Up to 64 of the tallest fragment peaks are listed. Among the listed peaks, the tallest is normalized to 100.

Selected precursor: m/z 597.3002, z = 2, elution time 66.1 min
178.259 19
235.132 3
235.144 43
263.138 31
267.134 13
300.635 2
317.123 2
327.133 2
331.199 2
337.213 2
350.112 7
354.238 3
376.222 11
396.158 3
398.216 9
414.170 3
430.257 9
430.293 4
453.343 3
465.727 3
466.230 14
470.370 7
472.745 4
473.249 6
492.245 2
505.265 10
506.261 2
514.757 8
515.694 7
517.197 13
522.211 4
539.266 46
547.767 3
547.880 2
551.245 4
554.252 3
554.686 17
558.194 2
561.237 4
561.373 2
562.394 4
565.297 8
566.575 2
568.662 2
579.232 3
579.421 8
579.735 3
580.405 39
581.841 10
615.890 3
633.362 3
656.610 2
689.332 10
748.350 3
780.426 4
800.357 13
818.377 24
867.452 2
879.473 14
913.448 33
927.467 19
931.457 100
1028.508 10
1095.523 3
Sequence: VYLEKFM(ox)TF - almost certain
Mods: oxidation on M7 | Formula: C58H84N10O15S | Mass error: +1.7 ppm | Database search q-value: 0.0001 | Protein: Cohesin subunit SA-2 (STAG2, Q8N3U4) | Protein positions: 1020-1028 | Neutral mass: 1192.586 Da
Marked peaks:
178.259 19 unassigned
235.132 3 unassigned
235.144 43 a2
263.138 31 b2
267.134 13 y2
300.635 2 unassigned
317.123 2 unassigned
327.133 2 unassigned
331.199 2 unassigned
337.213 2 unassigned
350.112 7 unassigned
354.238 3 unassigned
376.222 11 b3
396.158 3 y3-H2O
398.216 9 unassigned
414.170 3 y3
430.257 9 unassigned
430.293 4 unassigned
453.343 3 unassigned
465.727 3 unassigned
466.230 14 y7²⁺
470.370 7 unassigned
472.745 4 unassigned
473.249 6 unassigned
492.245 2 unassigned
505.265 10 b4
506.261 2 unassigned
514.757 8 b8²⁺
515.694 7 unassigned
517.197 13 unassigned
522.211 4 unassigned
539.266 46 unassigned
547.767 3 y8²⁺
547.880 2 unassigned
551.245 4 unassigned
554.252 3 unassigned
554.686 17 unassigned
558.194 2 unassigned
561.237 4 y4
561.373 2 unassigned
562.394 4 unassigned
565.297 8 precursor-CH4SO²⁺
566.575 2 unassigned
568.662 2 unassigned
579.232 3 unassigned
579.421 8 unassigned
579.735 3 unassigned
580.405 39 unassigned
581.841 10 unassigned
615.890 3 unassigned
633.362 3 b5
656.610 2 unassigned
689.332 10 y5
748.350 3 unassigned
780.426 4 b6
800.357 13 y6-H2O
818.377 24 y6
867.452 2 unassigned
879.473 14 unassigned
913.448 33 y7-H2O
927.467 19 b7
931.457 100 y7
1028.508 10 b8
1095.523 3 unassigned

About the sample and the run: Source species: Homo sapiens. Conditions of this sample: material: brain tumor tissue; clinical group: medulloblastoma; extract: HLA class I immunoprecipitation (W6/32). Enzyme field: none; sample not digested. Peptides were fragmented with CID and the spectra were recorded on Orbitrap Fusion Lumos.